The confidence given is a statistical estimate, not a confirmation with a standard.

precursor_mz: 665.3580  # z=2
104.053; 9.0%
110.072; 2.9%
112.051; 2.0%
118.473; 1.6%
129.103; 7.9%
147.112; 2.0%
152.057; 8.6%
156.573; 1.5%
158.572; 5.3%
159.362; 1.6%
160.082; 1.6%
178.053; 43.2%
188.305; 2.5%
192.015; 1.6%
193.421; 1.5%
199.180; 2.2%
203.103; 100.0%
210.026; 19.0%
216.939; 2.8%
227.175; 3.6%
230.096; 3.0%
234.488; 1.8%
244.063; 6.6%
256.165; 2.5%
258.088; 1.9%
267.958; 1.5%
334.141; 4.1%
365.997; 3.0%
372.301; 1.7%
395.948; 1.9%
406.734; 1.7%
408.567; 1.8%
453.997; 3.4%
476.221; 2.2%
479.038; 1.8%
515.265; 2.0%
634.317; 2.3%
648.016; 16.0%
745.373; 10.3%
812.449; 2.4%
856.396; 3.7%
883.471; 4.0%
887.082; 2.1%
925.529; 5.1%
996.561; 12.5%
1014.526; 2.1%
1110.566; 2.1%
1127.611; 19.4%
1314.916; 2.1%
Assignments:
203.103: y2 +PS
334.141: y3 +M
227.175: b2 +LL
812.449: b7
406.734: b7^2
925.529: b8 +I
996.561: b9 +A
1127.611: b10 +M
199.180: a2
256.165: internal AIA
104.053: imm(M)
Top candidate: LLEEKQAIAMPS (very likely, 90%)
Modified residues: none
Monoisotopic mass: 1328.7010 Da
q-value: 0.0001
Organism: Escherichia coli
Order taken from the database: E3-A7, P11-S12

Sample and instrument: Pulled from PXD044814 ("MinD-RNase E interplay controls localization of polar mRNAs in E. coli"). The sample originates from Escherichia coli. Conditions of this sample: strain: chi1488 (minicell-producing); material: minicells (cell poles); extract: anti-GFP pull-down of MS2-GFP-bound RNA, on-bead tryptic digest. Enzyme used for proteolysis: trypsin. Instrument of acquisition: Q Exactive Plus. Multiply charged fragments may be listed at their singly charged m/z, since the data were charge-deconvoluted.